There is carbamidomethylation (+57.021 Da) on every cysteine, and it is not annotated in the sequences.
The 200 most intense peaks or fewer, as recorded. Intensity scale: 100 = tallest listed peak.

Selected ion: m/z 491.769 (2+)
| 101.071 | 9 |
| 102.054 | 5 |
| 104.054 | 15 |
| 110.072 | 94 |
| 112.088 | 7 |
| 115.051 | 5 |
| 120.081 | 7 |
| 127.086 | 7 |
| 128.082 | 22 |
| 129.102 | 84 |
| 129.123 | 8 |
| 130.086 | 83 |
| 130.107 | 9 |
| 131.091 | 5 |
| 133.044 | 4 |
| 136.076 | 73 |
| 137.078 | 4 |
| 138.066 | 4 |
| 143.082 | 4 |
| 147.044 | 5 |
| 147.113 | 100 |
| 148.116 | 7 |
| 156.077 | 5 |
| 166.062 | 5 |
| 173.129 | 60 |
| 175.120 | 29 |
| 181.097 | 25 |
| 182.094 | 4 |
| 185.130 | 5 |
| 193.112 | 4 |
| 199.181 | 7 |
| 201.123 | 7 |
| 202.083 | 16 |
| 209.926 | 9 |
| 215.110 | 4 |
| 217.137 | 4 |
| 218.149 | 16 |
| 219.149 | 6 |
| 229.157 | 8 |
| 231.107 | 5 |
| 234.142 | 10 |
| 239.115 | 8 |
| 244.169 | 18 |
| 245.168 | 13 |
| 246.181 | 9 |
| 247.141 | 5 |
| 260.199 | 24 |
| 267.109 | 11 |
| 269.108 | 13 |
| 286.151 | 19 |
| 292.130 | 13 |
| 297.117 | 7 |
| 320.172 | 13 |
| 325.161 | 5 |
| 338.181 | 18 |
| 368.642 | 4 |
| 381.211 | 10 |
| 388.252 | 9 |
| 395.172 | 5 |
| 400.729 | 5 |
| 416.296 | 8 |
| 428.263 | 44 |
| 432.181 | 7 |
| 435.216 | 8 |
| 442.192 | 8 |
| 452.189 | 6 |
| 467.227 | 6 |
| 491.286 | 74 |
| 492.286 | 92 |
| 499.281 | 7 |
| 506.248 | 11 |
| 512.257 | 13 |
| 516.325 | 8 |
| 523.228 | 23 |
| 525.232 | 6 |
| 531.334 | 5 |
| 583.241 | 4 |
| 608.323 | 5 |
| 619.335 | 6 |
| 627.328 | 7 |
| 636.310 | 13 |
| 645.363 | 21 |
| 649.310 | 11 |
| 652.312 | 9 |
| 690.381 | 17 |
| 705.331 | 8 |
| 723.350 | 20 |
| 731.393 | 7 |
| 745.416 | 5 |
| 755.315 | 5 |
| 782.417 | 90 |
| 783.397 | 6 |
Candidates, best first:
1) SLHEQGALK, probability 99%
PTMs: none | Elemental formula: C42H71N13O14 | Explained intensity: 47% | Cleavages seen: 7 of 8 | Measured neutral mass: 981.523 Da | Residues whose order the peaks leave open: S1-L2
Interpreted peaks: 147.113 y1; 110.072 imm H; 782.417 y7; 129.102 y1-H2O; 130.086 y1-NH3; 173.129 a2; 260.199 y2; 645.363 y6; 723.350 b7; 338.181 b3; 320.172 b3-H2O; 267.109 internal HE; 130.107 y1-H2O+i; 652.312 b6; 388.252 y4; 101.071 imm Q; 239.115 internal HE-CO; 516.325 y5; 705.331 b7-H2O; 201.123 b2; 499.281 y5-NH3; 148.116 y1+i; 467.227 b4; 452.189 internal HEQG; 102.054 imm E; 185.130 internal AL; 131.091 y1-NH3+i

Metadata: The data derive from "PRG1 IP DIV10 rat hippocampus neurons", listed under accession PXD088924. Sample origin: Rattus norvegicus. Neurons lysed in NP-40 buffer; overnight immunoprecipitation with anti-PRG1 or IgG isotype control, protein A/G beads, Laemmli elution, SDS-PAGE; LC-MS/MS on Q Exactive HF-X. Experimental condition: material: primary hippocampal neurons, immunoprecipitate; time: 10 days in vitro. Peptides were produced with trypsin as the protease. The instrument used was Q Exactive HF-X. Fragment m/z values are singly charged equivalents where a charge could be assigned, and as recorded otherwise.